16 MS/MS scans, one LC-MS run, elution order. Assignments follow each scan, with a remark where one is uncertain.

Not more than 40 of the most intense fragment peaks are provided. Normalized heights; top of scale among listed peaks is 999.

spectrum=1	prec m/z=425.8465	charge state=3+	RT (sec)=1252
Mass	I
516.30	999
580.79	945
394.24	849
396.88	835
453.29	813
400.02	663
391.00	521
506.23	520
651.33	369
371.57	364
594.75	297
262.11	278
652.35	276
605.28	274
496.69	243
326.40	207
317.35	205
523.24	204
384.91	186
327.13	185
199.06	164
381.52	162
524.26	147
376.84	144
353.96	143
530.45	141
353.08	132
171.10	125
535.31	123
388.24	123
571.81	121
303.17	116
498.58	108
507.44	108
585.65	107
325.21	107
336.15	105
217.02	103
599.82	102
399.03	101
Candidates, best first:
1. DEGS[Dehydrated]YHVDESR 65%
2. DE[Dehydrated]GSYHVDESR 15%
These differ only in where the modification sits.
Explained peaks for the leading candidate: y2 = 262.11 | y3 = 391.00 | y4 = 506.23 | y5 = 605.28 | y5(2+) = 303.17 | y6(2+) = 371.57 | y7(2+) = 453.29 | y9(2+) = 516.30 | y10(2+) = 580.79 | b6(2+) = 336.15 | b4-H2O = 353.08 | b6-H2O(2+) = 327.13 | b7-H2O(2+) = 376.84 | a2 = 217.02

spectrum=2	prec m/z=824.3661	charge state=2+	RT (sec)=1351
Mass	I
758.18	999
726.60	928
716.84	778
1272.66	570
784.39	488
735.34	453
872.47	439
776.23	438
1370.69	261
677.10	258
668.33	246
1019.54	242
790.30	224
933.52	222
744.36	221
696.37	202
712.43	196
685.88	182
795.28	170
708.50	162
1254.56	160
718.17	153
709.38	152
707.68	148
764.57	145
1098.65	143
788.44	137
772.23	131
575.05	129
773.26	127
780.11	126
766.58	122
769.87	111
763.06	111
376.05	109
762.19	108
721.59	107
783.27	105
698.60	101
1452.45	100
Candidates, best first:
1. TNC[Carbamidomethyl]PK[Formyl]SRPENGTVC[Carbamidomethyl] 80%
2. TNC[Carbamidomethyl]PKS[Formyl]RPENGTVC[Carbamidomethyl] 5%
These differ only in where the modification sits.
Explained peaks for the leading candidate: y7 = 776.23 | y9 = 1019.54 | y11 = 1272.66 | y12(2+) = 716.84 | b3 = 376.05 | b7 = 872.47 | b9 = 1098.65 | b12 = 1370.69 | b12(2+) = 685.88 | b13(2+) = 735.34 | y11-H2O = 1254.56

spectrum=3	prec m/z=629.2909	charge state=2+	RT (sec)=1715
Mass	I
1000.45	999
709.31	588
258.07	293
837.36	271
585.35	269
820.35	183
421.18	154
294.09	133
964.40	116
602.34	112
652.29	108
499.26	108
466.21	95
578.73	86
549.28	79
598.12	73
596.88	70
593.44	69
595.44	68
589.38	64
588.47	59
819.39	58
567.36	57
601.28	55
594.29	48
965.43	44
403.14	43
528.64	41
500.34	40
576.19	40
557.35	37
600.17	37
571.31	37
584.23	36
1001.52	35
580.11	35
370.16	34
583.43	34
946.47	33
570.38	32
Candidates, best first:
1. TK[Formyl]YQGGEGDFK 85%
PTMs: formylation on K2; Error: -0.1 ppm; Cleavages seen: 7 of 10
Explained peaks: y2 = 294.09 | y4 = 466.21 | y6 = 652.29 | y7 = 709.31 | y8 = 837.36 | y9 = 1000.45 | y10(2+) = 578.73 | b2 = 258.07 | b3 = 421.18 | b4 = 549.28 | b9 = 964.40 | y8-H2O = 819.39 | y8-NH3 = 820.35 | b3-H2O = 403.14 | b5-NH3 = 589.38 | b9-H2O = 946.47 | b9 isotope = 965.43 | y9 isotope = 1001.52

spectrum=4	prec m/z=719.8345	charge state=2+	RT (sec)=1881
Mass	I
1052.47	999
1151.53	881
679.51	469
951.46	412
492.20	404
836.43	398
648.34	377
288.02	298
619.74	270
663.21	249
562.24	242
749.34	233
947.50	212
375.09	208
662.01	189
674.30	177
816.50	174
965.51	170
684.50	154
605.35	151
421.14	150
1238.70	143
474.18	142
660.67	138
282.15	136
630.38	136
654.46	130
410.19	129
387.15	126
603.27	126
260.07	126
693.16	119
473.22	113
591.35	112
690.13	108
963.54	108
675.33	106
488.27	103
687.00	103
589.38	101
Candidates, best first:
1. IC[Propionamide]VTDSTGVANC[Carbamidomethyl]K 90%
PTMs: propionamide on C2 and carbamidomethylation on C12; Error: -3.3 ppm; Cleavages seen: 10 of 12; Source protein: Claudin-10 (Cldn10, Q9Z0S6); Location: 52-64; Protein's organism: Mus musculus
Explained peaks: y3 = 421.14 | y4 = 492.20 | y5 = 591.35 | y6 = 648.34 | y7 = 749.34 | y7(2+) = 375.09 | y8 = 836.43 | y9 = 951.46 | y10 = 1052.47 | y11 = 1151.53 | y12(2+) = 663.21 | b2 = 288.02 | b3 = 387.15 | b4 = 488.27 | b5 = 603.27 | b9 = 947.50 | y4-H2O = 474.18 | y12-H2O(2+) = 654.46 | a2 = 260.07

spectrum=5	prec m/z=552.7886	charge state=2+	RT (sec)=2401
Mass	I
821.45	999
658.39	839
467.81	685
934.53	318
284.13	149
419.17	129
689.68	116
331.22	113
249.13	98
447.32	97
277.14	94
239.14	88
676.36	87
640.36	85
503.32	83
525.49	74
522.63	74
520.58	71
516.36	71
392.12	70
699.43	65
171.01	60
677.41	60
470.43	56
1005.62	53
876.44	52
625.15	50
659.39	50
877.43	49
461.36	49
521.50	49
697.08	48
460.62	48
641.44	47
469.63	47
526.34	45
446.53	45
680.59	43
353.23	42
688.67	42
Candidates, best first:
1. VAIYS[Formyl]PDGVR 85%
PTMs: formylation on S5; Error: +1.4 ppm; Cleavages seen: 6 of 9
Explained peaks: y3 = 331.22 | y6 = 658.39 | y7 = 821.45 | y8 = 934.53 | y8(2+) = 467.81 | y9 = 1005.62 | y9(2+) = 503.32 | b3 = 284.13 | b4 = 447.32 | b6 = 659.39 | y6-H2O = 640.36

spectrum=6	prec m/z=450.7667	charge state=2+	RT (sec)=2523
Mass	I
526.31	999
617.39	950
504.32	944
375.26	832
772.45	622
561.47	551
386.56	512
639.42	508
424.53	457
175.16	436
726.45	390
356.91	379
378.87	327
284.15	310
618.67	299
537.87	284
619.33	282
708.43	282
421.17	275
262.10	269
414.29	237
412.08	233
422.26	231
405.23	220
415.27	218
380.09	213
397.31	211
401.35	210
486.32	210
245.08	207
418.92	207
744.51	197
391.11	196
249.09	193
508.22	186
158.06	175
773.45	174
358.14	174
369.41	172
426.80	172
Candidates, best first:
1. [Formyl]-VRIEISR 45%
2. [Formyl]-VRLELSR 45%
I/L variants: identical fragment masses.
Explained peaks for the leading candidate: y1 = 175.16 | y2 = 262.10 | y3 = 375.26 | y4 = 504.32 | y5 = 617.39 | y6 = 773.45 | b2 = 284.15 | b3 = 397.31 | b4 = 526.31 | b5 = 639.42 | b6 = 726.45 | y4-H2O = 486.32 | b4-H2O = 508.22 | b6-H2O = 708.43 | a3 = 369.41

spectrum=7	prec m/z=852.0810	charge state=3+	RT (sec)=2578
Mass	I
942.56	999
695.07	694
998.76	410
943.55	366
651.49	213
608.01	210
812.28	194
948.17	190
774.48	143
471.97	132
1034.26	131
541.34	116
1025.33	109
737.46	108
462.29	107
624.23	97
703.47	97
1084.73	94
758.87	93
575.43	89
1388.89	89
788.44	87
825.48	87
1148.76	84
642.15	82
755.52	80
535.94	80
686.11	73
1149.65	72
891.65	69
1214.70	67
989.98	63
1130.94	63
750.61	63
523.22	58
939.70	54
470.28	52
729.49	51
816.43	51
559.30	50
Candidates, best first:
1. EKETATLNC[Trioxidation]QSSGSKPAAQLTWR 85%
PTMs: trioxidation on C9; Error: +3.2 ppm; Cleavages seen: 15 of 22; Source protein: Cell adhesion molecule 3 (Cadm3, Q99N28); Location: 142-164; Protein's organism: Mus musculus
Explained peaks: y3 = 462.29 | y4 = 575.43 | y5 = 703.47 | y6 = 774.48 | y8 = 942.56 | y8(2+) = 471.97 | y9(2+) = 535.94 | y11 = 1214.70 | y11(2+) = 608.01 | y12(2+) = 651.49 | y13 = 1388.89 | y13(2+) = 695.07 | y14(2+) = 758.87 | y16(2+) = 891.65 | y17(2+) = 948.17 | y18(2+) = 998.76 | y19(2+) = 1034.26 | y20(2+) = 1084.73 | b5 = 559.30 | y13-H2O(2+) = 686.11 | y15-H2O(2+) = 825.48 | b4-H2O = 470.28 | b5-H2O = 541.34 | b7-H2O = 755.52 | y8 isotope = 943.55

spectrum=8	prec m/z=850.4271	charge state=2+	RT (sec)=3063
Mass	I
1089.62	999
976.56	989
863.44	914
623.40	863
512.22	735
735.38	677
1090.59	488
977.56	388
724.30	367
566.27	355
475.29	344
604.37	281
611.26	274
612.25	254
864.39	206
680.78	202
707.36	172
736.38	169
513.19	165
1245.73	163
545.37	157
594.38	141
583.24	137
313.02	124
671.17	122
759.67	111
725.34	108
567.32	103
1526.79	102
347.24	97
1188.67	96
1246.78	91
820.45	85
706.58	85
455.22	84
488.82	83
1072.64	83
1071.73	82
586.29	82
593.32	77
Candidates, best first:
1. E[Dehydrated]AASNGVLIQMEKGDR 60%
2. EAAS[Dehydrated]NGVLIQMEKGDR 25%
These differ only in where the modification sits.
Explained peaks for the leading candidate: y3 = 347.24 | y4 = 475.29 | y5 = 604.37 | y6 = 735.38 | y7 = 863.44 | y8 = 976.56 | y8(2+) = 488.82 | y9 = 1089.62 | y9(2+) = 545.37 | y10 = 1188.67 | y11 = 1245.73 | y11(2+) = 623.40 | y14(2+) = 759.67 | b5 = 455.22 | b6 = 512.22 | b7 = 611.26 | b8 = 724.30 | y5-H2O = 586.29 | y9-NH3 = 1072.64 | b7-H2O = 593.32 | b7-NH3 = 594.38 | b8-NH3 = 707.36 | b9-NH3 = 820.45 | a7 = 583.24 | b6 isotope = 513.19 | b8 isotope = 725.34 | y6 isotope = 736.38 | y7 isotope = 864.39 | y8 isotope = 977.56 | y9 isotope = 1090.59 | y11 isotope = 1246.78

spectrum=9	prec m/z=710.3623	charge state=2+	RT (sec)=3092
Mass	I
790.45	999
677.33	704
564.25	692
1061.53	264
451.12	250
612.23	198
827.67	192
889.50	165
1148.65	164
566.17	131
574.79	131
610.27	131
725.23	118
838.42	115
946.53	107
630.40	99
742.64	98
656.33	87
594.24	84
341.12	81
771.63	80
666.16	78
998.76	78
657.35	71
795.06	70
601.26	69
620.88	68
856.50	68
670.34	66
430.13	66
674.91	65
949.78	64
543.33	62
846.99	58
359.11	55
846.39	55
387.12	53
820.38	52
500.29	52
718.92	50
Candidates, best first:
1. EAASN[Deamidated]GVLLLM[Oxidation]ER 99%
PTMs: deamidation on N5 and oxidation on M11; Error: +1.8 ppm; Cleavages seen: 9 of 12
Explained peaks: y3 = 451.12 | y4 = 564.25 | y5 = 677.33 | y6 = 790.45 | y7 = 889.50 | y8 = 946.53 | y9 = 1061.53 | y10 = 1148.65 | y10(2+) = 574.79 | y11(2+) = 610.27 | b4 = 359.11 | b7 = 630.40 | b9 = 856.50 | y11-H2O(2+) = 601.26 | b4-H2O = 341.12 | b7-H2O = 612.23 | b9-H2O = 838.42

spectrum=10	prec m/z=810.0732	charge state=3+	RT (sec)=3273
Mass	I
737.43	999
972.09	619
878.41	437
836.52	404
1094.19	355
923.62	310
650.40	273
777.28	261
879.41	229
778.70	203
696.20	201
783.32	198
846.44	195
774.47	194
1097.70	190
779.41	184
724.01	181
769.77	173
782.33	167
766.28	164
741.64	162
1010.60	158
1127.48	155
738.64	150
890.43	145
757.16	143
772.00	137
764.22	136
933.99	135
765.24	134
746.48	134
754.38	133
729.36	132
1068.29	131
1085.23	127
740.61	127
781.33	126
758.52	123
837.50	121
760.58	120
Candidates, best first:
1. IQEDPN[Deamidated]GKTFTVSSSVSFQVTR 80%
Explained peaks: y5 = 650.40 | y6 = 737.43 | y7 = 836.52 | y9 = 1010.60 | y10 = 1097.70 | y18(2+) = 972.09 | y20(2+) = 1094.19 | b16(2+) = 846.44 | y8 or y17(2+) = 923.62

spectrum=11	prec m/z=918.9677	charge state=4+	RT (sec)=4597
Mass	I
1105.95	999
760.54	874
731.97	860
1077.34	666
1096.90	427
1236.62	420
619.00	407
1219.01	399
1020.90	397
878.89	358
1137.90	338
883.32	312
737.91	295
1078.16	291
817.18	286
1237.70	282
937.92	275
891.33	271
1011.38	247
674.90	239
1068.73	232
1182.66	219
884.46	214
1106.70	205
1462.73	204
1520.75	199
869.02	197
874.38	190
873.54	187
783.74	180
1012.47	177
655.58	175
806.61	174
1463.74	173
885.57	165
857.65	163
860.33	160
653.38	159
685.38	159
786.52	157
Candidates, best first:
1. IQDEIPALSVSR[Deamidated]PQTGLSFLGPEPEDLEDLYSR 20%
2. IQDEIPALSVSRPQTGLSFLGPEPEDLEDLYSR selected as M+1 5%
3. IQDEIPALSVSRPQ[Deamidated]TGLSFLGPEPEDLEDLYSR 5%
Explained peaks for the leading candidate: y5 = 653.38 | y10 = 1236.62 | y10(2+) = 619.00 | y12 = 1462.73 | y12(2+) = 731.97 | y13(2+) = 760.54 | y14(2+) = 817.18 | b19(2+) = 1020.90 | b20(2+) = 1077.34 | b21(2+) = 1105.95 | b23(2+) = 1219.01 | b20-H2O(2+) = 1068.73 | y10 isotope = 1237.70 | y12 isotope = 1463.74

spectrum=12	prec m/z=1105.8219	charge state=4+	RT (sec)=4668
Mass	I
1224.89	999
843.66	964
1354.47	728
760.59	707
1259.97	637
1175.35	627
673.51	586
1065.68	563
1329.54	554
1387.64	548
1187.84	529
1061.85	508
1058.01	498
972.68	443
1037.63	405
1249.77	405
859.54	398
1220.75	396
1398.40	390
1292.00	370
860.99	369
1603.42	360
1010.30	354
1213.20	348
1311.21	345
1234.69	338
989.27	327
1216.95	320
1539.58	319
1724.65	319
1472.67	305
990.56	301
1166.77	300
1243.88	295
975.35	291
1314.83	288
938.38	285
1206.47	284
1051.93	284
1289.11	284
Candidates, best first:
1. ELQLANSHFIEEQQAQQQLIVEQQDEQLELVSGSIGVLK selected as M+1 60%
2. ELQLANSHFIEEQQAQQQLIVEQQDEQ[Deamidated]LELVSGSIGVLK 5%
3. ELQLAN[Deamidated]SHFIEEQQAQQQLIVEQQDEQLELVSGSIGVLK 5%
Explained peaks for the leading candidate: y7 = 673.51 | y8 = 760.59 | y9 = 859.54 | y10 = 972.68 | y22(2+) = 1213.20 | b20(2+) = 1175.35 | b21(2+) = 1224.89 | b26(2+) = 1539.58 | b27(2+) = 1603.42 | b29(2+) = 1724.65 | b22(2+) or y34(3+) = 1289.11

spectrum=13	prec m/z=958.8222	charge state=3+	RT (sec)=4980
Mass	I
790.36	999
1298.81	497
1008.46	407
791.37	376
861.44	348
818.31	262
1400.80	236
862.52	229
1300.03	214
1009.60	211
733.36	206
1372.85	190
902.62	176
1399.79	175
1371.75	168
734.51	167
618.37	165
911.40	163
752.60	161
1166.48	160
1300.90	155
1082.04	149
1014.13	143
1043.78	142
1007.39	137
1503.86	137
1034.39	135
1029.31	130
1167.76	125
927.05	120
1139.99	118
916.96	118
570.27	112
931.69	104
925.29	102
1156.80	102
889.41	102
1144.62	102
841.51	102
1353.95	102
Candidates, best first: no reliable match

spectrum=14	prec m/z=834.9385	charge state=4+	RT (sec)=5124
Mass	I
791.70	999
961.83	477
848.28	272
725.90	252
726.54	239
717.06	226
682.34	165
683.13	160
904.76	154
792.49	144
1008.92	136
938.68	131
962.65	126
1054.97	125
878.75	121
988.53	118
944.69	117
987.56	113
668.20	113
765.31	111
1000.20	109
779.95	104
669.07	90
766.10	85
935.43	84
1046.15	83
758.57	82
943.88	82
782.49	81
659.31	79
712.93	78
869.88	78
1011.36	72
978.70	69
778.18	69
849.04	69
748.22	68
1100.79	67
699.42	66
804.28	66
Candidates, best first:
1. RNELFLDVLESVNLLMSPQGQVLSAHVS[Formyl]GR 15%
2. RNELFLDVLESVNLLMSPQGQVLS[Formyl]AHVSGR 15%
3. RNELFLDVLESVNLLMS[Formyl]PQGQVLSAHVSGR 5%
These differ only in where the modification sits.
Explained peaks for the leading candidate: y14(2+) = 725.90 | y15(2+) = 791.70 | y16(2+) = 848.28 | y17(2+) = 904.76 | y18(2+) = 961.83 | y19(2+) = 1011.36 | b15(2+) = 878.75 | b16(2+) = 943.88 | b17-H2O(2+) = 978.70 | b8 or b17(2+) = 987.56

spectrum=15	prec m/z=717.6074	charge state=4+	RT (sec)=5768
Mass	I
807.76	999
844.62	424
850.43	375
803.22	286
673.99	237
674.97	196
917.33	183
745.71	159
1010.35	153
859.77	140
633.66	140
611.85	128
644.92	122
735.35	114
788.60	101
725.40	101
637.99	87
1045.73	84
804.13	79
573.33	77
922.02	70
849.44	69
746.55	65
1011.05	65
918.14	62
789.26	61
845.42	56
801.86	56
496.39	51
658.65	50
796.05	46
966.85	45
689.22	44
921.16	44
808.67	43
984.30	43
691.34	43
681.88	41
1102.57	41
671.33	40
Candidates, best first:
1. DGFQGC[Carbamidomethyl]LASVDLN[Deamidated]GRLPDLINDALHR 80%
2. DGFQGC[Carbamidomethyl]LASVDLNGRLPDLIN[Deamidated]DALHR 5%
These differ only in where the modification sits.
Explained peaks for the leading candidate: y4 = 496.39 | y6 = 725.40 | y13(2+) = 745.71 | y14(2+) = 803.22 | y15(2+) = 859.77 | y16(2+) = 917.33 | y16(3+) = 611.85 | y17(2+) = 966.85 | y17(3+) = 644.92 | y18(2+) = 1010.35 | y18(3+) = 673.99 | y19(2+) = 1045.73 | y20(3+) = 735.35 | y21(3+) = 788.60 | y22(3+) = 807.76 | y23(3+) = 850.43 | b8 = 849.44

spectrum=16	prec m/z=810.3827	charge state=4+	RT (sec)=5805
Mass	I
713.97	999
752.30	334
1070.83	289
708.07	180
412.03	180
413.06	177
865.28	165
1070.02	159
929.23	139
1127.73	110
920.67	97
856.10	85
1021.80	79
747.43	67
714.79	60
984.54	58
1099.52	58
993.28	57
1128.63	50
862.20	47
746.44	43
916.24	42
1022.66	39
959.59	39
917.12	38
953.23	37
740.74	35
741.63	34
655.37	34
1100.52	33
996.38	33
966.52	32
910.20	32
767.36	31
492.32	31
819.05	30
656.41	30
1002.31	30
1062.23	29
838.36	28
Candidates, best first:
1. FSQEYESIDPGQQFTWEHSNLEVNKPK selected as M+1 60%
2. FSQEYESIDPGQQFTWEHSN[Deamidated]LEVNKPK 10%
3. FSQEYESIDPGQQFTWEHSNLEVN[Deamidated]KPK 5%
Explained peaks for the leading candidate: y14(2+) = 865.28 | y15(2+) = 929.23 | y17(2+) = 1021.80 | y18(2+) = 1070.02 | y18(3+) = 713.97 | y19(2+) = 1127.73 | y19(3+) = 752.30 | b4 = 492.32 | b5 = 655.37 | b8 = 984.54 | b9 = 1099.52 | b6-NH3 = 767.36 | b8-H2O = 966.52 | y14-H2O(2+) or y22-H2O(3+) = 856.10 | b9 isotope = 1100.52

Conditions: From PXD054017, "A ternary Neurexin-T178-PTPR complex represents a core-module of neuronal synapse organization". The study covers Mus musculus and Rattus norvegicus. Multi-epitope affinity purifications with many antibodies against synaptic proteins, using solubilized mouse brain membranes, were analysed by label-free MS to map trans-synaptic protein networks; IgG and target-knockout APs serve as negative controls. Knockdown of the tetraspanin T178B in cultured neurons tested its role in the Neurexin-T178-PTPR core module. Recorded for this sample: material: brain membrane fraction; treatment: affinity purification with anti-NRX1-3; method: Orbitrap Elite, CID top10. Digest: trypsin. Fragmentation by CID. Expect fragment mass errors of up to 0.5 m/z.